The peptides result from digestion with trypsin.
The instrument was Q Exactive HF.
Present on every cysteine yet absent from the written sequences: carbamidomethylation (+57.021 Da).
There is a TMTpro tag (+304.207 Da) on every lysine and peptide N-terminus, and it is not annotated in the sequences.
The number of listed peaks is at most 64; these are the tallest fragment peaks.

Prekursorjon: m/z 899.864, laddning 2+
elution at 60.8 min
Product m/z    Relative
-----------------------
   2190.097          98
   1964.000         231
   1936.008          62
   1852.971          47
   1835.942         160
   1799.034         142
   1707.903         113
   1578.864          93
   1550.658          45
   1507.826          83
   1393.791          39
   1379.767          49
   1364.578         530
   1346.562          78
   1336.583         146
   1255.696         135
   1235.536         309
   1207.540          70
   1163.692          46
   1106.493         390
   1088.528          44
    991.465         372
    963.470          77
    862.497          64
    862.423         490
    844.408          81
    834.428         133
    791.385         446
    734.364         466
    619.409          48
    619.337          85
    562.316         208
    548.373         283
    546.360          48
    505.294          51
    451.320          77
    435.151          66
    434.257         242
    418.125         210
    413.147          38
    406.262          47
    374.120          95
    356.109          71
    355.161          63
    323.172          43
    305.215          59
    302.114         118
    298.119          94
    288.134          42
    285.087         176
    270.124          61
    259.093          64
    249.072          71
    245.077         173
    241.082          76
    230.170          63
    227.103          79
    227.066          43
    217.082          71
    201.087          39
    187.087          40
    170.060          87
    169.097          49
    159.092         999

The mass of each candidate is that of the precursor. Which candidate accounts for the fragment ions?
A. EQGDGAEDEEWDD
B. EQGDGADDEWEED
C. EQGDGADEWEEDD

Answer: A
Match counts for b and y ions: 13 for A, 6 for B and 9 for C.

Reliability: 99%
Peaks accounted for: 249.072 is y2, 435.151 is y3, 434.257 is b1, 562.316 is b2, 619.337 is b3, 734.364 is b4, 791.385 is b5, 862.423 is b6, 991.465 is b7, 1106.493 is b8, 1235.536 is b9, 1364.578 is b10, 1550.658 is b11, 844.408 is b6-H2O, 1346.562 is b10-H2O, 406.262 is a1, 834.428 is a6, 963.470 is a7, 1207.540 is a9, 1336.583 is a10, 201.087 is internal AE, 217.082 is internal ED-CO, 227.066 is internal ED-H2O, 241.082 is internal EE-H2O, 245.077 is internal ED, 259.093 is internal EE, 302.114 is internal WD, 356.109 is internal EDE-H2O, 374.120 is internal EDE, 159.092 is W immonium, 305.215 is whole tag